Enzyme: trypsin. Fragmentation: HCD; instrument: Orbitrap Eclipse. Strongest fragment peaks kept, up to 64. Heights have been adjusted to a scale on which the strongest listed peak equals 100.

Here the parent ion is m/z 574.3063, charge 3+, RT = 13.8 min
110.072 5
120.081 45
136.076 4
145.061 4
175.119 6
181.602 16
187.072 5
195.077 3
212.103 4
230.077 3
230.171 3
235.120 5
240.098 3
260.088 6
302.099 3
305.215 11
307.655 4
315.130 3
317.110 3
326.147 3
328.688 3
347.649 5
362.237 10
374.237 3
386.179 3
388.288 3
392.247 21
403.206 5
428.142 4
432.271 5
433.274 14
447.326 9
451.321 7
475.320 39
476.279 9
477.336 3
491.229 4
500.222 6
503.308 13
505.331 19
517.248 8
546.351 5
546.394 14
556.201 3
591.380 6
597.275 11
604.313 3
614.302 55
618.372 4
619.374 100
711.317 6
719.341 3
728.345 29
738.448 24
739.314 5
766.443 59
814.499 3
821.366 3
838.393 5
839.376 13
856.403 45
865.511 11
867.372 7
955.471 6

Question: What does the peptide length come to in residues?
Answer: The peptide has 12 residues.

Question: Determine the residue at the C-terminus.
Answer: Arginine, written R.

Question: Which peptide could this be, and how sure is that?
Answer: [TMTpro]-SINFVQNPNNNR
Confidence: 99%

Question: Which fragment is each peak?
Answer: 120.081 immonium F, 175.119 y1, 212.103 int. NP, 305.215 whole tag, 307.655 y5²⁺, 326.147 int. NPN, 386.179 y3-NH3, 392.247 b1, 403.206 y3, 477.336 a2, 500.222 y4-NH3, 505.331 b2, 517.248 y4, 591.380 a3, 597.275 y5-NH3, 614.302 y5, 619.374 b3, 711.317 y6-NH3, 728.345 y6, 738.448 a4, 766.443 b4, 839.376 y7-NH3, 856.403 y7, 865.511 b5, 955.471 y8

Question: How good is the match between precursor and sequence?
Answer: From the calculated m/z, 574.3065, an error of -0.4 ppm follows.

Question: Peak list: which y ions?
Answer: y1, y3, y4, y5, y6, y7 and y8.

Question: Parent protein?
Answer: Tetratricopeptide repeat protein 1 (Ttc1, Q91Z38), residues 281 to 292.